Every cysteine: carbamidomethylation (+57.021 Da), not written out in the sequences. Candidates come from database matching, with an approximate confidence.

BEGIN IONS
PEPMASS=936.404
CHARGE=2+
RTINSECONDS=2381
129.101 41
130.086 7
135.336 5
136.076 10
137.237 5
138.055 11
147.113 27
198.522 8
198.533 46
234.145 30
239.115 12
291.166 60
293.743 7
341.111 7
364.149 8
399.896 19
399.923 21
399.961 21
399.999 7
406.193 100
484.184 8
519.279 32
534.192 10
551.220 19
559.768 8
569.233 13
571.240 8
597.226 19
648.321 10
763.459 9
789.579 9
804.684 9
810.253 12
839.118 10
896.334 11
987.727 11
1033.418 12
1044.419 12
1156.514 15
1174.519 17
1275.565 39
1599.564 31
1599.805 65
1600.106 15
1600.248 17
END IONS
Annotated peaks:
- 129.10: y(1)-H2O
- 130.09: y(1)-NH3
- 136.08: immonium Y
- 147.11: y(1)
- 234.15: y(2)
- 239.12: internal TH
- 291.17: y(3)
- 341.11: b(3)-H2O
- 364.15: internal SEF
- 406.19: y(4)
- 519.28: y(5)
- 569.23: a(5)
- 597.23: b(5)
- 648.32: y(6)
- 896.33: b(8)-H2O
- 1156.51: y(10)-H2O
- 1174.52: y(10)
- 1275.57: y(11)
Peptide: EDNTHTSEFYELN(deam)GSK
Match confidence: 99%
Formula: C79H114N20O33; Theoretical neutral mass: 1870.7857 Da; Matched intensity: 52%; Bonds covered: 8 of 15; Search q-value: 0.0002; From protein: Serpin, putative (A0A3Q0KGR1); Neutral mass: 1870.793 Da

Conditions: The sample is from Schistosoma mansoni. Sample details: material: esophageal fragment; time: adult, 45 days after mouse infection. The proteins had been digested by trypsin.